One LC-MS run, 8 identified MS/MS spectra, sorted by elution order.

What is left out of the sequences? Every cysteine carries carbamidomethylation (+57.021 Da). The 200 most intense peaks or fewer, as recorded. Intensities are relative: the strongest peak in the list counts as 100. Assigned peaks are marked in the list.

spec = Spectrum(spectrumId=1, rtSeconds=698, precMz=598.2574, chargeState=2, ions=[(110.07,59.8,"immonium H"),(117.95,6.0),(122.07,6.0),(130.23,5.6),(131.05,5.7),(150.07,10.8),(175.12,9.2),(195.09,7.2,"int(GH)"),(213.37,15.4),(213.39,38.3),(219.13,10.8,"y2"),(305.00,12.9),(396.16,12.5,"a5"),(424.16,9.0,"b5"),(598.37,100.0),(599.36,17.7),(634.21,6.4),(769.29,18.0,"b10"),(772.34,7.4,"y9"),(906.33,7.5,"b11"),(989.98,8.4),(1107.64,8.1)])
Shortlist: {"GDGGHGSSGGHASL": "90%"}

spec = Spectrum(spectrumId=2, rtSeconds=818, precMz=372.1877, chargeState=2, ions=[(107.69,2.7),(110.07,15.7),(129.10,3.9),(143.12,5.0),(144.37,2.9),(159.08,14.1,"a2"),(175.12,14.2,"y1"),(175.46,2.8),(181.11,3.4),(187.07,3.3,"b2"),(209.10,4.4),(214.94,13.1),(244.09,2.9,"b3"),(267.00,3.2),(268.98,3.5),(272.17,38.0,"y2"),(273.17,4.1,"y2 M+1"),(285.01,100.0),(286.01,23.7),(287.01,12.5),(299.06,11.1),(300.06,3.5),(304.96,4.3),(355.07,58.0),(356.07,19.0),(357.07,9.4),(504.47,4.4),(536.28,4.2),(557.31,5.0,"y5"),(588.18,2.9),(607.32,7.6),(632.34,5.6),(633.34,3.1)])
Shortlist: {"DAGIDPR": "98%"}

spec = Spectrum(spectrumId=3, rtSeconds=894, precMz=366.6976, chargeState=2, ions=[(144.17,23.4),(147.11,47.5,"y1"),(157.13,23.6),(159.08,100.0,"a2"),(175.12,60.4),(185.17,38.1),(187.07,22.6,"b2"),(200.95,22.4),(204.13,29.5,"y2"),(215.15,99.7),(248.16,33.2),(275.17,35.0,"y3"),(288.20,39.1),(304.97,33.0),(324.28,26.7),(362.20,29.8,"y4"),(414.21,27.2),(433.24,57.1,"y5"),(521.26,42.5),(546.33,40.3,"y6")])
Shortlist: {"DALASAGK": "99%"}

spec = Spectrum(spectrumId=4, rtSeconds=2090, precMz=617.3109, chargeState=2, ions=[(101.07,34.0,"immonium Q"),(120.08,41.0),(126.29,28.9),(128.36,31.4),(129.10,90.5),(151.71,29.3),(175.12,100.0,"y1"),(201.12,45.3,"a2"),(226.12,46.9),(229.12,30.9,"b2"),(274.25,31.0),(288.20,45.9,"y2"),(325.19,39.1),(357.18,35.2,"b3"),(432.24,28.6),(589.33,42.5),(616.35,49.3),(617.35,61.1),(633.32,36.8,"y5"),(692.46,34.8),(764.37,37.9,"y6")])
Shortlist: {"VEQLMDTELR": "99%"}

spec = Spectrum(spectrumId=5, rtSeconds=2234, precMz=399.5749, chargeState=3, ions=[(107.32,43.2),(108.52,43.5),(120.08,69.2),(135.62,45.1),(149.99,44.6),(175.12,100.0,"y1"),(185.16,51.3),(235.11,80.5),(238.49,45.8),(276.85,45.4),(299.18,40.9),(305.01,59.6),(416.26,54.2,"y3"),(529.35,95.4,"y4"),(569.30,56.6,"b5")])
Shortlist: {"RPLDSVLQIR": "90%"}

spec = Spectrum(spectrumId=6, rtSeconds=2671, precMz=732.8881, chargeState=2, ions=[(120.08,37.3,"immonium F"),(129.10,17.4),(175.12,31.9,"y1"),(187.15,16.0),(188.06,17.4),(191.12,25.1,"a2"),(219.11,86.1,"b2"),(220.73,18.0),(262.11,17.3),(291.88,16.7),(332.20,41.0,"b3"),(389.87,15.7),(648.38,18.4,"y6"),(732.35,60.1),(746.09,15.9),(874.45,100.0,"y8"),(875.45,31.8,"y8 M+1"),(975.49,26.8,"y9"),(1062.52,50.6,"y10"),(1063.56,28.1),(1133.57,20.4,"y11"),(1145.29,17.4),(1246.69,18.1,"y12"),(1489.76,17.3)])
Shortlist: {"FALASTPESLTATR": "90%"}

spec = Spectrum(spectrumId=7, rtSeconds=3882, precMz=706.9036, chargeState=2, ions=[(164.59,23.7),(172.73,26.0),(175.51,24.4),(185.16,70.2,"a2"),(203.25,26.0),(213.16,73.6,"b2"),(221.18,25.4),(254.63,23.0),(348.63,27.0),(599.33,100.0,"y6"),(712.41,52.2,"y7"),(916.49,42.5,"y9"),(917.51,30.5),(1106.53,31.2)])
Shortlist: {"LVVANGFLPAAQGR": "90%"}

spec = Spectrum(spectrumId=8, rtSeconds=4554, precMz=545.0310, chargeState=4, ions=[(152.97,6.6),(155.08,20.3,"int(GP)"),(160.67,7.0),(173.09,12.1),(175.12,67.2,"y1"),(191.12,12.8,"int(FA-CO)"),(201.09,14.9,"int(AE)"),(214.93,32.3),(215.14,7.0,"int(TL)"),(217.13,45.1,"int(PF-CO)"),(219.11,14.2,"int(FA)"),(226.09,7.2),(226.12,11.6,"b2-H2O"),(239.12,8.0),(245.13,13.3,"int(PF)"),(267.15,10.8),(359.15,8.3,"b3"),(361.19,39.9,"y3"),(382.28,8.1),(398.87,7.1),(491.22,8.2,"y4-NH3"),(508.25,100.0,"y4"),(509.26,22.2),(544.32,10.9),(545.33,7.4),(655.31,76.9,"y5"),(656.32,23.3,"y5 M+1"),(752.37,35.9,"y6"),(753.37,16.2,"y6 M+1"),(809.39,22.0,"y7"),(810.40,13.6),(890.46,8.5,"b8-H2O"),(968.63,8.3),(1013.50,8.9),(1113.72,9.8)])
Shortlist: {"DKDVVHTLFAEIGPFFADR": "90%"}

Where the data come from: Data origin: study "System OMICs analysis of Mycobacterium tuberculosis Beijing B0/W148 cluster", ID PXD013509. The sample under study is from Mycobacterium tuberculosis. Proteogenomic and multi-omics characterisation of Mycobacterium tuberculosis strain RUS_B0, a representative of the Beijing B0/W148 cluster, compared with reference strain H37Rv. Label-free proteomics of cultured cells was combined with genome and RNA-seq data to find expression differences, correct gene start sites and identify new genes; the H37Rv proteome came from a separate dataset. Recorded for this sample: material: cells; medium: Middlebrook 7H9 with OADC; extract: whole-cell lysate, in-gel trypsin digest. The digesting enzyme was trypsin. The data come from Q Exactive.